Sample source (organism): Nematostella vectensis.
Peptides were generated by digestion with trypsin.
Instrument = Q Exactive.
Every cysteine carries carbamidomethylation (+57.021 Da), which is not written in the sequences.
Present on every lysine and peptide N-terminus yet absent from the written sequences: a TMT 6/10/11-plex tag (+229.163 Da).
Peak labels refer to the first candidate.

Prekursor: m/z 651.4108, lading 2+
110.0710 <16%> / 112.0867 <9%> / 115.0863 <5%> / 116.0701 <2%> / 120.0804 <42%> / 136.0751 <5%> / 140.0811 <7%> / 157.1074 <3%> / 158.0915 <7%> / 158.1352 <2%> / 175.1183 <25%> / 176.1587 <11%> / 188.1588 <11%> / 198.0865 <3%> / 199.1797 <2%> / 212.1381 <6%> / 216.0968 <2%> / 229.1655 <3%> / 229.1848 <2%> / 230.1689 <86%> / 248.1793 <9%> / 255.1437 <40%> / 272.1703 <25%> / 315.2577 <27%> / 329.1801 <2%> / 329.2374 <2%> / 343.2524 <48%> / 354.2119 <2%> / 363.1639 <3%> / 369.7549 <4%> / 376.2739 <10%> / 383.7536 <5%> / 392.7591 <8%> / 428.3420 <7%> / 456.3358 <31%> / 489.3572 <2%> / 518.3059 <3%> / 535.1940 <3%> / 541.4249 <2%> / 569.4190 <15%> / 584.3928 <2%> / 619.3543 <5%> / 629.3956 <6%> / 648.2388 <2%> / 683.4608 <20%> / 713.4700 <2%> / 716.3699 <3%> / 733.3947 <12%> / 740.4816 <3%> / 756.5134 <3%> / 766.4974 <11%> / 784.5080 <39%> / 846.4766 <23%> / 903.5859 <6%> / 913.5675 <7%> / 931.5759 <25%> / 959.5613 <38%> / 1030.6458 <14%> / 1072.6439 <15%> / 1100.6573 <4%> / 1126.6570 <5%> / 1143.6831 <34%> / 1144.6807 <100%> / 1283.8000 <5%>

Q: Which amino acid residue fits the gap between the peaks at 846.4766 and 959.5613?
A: With a residue mass of 113.0841, leucine or isoleucine (L/I) matches the gap of 113.0847.

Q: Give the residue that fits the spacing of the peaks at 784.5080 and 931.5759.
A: The gap equals 147.0679 and corresponds to phenylalanine (F), which has a residue mass of 147.0684.

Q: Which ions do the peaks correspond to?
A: 230.1689 = whole tag | 343.2524 = b1 | 120.0804 = immonium F | 255.1437 = y2-NH3 | 784.5080 = b5 | 959.5613 = y8 | 456.3358 = b2 | 315.2577 = a1 | 931.5759 = b6 | 272.1703 = y2 | 175.1183 = y1 | 846.4766 = y7 | 683.4608 = b4 | 569.4190 = b3 | 1030.6458 = b7 | 733.3947 = y6 | 766.4974 = b5-H2O | 112.0867 = immonium R-NH3 | 428.3420 = a2 | 158.0915 = y1-NH3 | 913.5675 = b6-H2O | 903.5859 = a6 | 619.3543 = y5 | 716.3699 = y6-NH3 | 518.3059 = y4 | 157.1074 = y1-H2O | 756.5134 = a5 | 363.1639 = int(NTF) | 198.0865 = int(NT-H2O) | 329.1801 = int(INT) | 541.4249 = a3 | 216.0968 = int(NT) | 354.2119 = y3-NH3

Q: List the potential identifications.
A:
1) LIINTFVPR: confident

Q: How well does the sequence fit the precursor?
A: By calculation the m/z is 651.4108, which means an error of 0.0 ppm.

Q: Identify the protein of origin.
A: Thyroglobulin type-1 domain-containing protein (NEMVEDRAFT_v1g107555, A7S7B6), residues 96 to 104.

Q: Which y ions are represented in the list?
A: y1, y2, y4, y5, y6, y7 and y8.

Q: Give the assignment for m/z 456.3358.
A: m/z: 456.3358 | Ion: b2 | Description: the first 2 residues (LI), charge 1+